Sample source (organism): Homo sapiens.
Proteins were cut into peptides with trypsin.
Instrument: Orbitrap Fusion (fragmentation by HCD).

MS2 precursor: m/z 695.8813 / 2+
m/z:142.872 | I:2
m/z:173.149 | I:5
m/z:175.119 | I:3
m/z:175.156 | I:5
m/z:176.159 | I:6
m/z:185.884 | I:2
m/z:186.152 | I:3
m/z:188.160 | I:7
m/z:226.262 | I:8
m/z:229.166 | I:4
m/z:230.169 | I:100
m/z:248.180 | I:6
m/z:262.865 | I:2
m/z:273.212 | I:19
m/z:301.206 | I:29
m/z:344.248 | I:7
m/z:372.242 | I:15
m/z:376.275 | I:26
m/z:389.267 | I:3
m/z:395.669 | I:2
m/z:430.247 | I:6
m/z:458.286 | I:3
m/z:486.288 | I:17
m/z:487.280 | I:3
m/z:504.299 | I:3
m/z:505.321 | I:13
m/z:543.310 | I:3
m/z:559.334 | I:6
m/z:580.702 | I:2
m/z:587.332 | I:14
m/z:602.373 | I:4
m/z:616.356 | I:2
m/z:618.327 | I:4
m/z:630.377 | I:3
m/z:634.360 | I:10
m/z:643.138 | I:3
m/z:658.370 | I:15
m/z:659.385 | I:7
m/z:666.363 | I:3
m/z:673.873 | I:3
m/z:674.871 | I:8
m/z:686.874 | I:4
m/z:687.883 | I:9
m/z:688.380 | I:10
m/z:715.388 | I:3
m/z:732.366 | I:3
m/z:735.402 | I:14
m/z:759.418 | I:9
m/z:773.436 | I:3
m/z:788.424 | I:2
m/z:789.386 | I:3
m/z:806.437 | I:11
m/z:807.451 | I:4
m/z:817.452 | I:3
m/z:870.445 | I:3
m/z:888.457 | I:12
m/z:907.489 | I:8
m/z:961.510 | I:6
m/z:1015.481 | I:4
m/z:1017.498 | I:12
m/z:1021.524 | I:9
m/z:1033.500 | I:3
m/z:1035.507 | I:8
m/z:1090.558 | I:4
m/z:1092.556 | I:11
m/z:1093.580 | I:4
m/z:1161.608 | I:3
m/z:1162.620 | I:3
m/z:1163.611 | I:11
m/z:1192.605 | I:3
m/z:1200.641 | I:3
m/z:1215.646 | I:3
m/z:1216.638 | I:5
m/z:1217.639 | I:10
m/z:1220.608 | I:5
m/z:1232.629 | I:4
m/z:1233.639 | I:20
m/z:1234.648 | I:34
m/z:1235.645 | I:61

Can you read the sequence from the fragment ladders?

The precursor at m/z 695.8813 with charge 2+ has a neutral mass of 1389.748 Da.

y ladder as read from the C-terminus, with water plus a proton (19.018) as the base:
y1 376.275: +357.257 = K(+229.16)
y2 505.321: +129.046 = E
y3 602.373: +97.052 = P
y4 659.385: +57.012 = G
y6 817.452: +158.067 = a gap that fits A + S, or G + T (order open)
y8 961.510: +144.058 = a gap that fits G + S (order open)
y9 1090.558: +129.048 = E
Intact peptide (MH+) less the final y ion: 300.20 = A with the terminal +229.16

b series, reading in from the N-terminus, initial value a proton (1.007):
b1 301.206: +300.199 = A with the terminal +229.16
b2 430.247: +129.041 = E
b3 487.280: +57.033 = G
b(n) 732.366: +245.086 = a gap that fits M + N (order open)
b(n) 789.386: +57.020 = G
b(n) 1015.481: +226.095 = a gap that fits E + P (order open)
The last b ion falls 357.26 short of MH+ minus water, which corresponds to K(+229.16)

The complement of y 817.452 lies 87.03 from b 487.280: S

Result: (+229.16)-AEGS<gap 158.067>GPEK(+229.16), incomplete where a mass is shown.

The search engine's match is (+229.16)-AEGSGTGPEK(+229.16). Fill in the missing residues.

158.067 Da is GT, whose residues add up to 158.069.
Peptide mass: 1389.751 Da (calculated).

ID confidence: 99%
What each peak is:
| m/z | ion |
|---|---|
| 230.169 | intact tag |
| 301.206 | b1 |
| 376.275 | y1 |
| 273.212 | a1 |
| 505.321 | y2 |
| 659.385 | y4 |
| 430.247 | b2 |
| 961.510 | y8 |
| 1090.558 | y9 |
| 686.874 | precursor-H2O++ |
| 1015.481 | b9 |
| 602.373 | y3 |
| 817.452 | y6 |
| 732.366 | b6 |
| 789.386 | b7 |
| 487.280 | b3 |